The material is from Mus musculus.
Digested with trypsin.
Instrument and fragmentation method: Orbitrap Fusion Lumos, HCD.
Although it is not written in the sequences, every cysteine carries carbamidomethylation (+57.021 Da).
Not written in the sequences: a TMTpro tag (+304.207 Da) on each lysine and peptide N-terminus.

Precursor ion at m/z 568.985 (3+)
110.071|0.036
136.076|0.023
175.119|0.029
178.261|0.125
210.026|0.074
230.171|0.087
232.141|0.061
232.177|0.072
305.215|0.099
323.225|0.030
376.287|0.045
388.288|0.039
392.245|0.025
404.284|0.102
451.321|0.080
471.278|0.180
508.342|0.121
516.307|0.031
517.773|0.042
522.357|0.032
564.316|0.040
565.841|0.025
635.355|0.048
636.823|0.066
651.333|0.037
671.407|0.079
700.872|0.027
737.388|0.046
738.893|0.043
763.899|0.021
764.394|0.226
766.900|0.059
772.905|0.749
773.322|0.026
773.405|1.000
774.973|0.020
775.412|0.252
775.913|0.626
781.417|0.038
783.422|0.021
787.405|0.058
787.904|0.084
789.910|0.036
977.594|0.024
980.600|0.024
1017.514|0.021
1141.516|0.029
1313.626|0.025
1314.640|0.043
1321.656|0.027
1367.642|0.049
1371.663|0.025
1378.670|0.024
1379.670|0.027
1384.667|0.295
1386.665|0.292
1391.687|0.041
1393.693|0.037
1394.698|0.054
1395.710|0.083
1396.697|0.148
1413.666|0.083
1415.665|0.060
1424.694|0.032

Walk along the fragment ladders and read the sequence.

With a charge of 3+, the precursor at m/z 568.985 amounts to 1703.933 Da as a neutral molecule.

y fragments, read from the C-terminus, starting with one water and one proton (19.018):
y1 451.321: +432.303 = K(+304.21)
y2 508.342: +57.021 = G
y3 671.407: +163.065 = Y
What is left from the last y ion to MH+: 1033.53 = residues not identified by this step

b ions read from the N-terminal end; the starting point is a proton (1.007):
b1 404.284: +403.277 = V with the terminal +304.21
b2 564.316: +160.032 = C(+57.02)
b3 635.355: +71.039 = A
b4 764.394: +129.039 = E

Across the two ladders, b 764.394 to the complement of y 671.407: 270.15 = a gap that may be N + R (this step gives no order)

Combined: VCAE[gap 270.15]YGK. These steps give only the mass of each gap.

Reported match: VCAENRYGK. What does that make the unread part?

- NR: calculated 270.144, observed 270.15
Whole peptide: calculated 1703.927 Da, measured 1703.933.

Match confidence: very strong
Peak identities: 764.394 is b4, 471.278 is y5++, 508.342 is y2, 404.284 is b1, 305.215 is cleaved tag, 451.321 is y1, 671.407 is y3, 635.355 is b3, 376.287 is a1, 517.773 is b6++, 564.316 is b2, 651.333 is y8++, 136.076 is immonium Y, 1017.514 is b6-NH3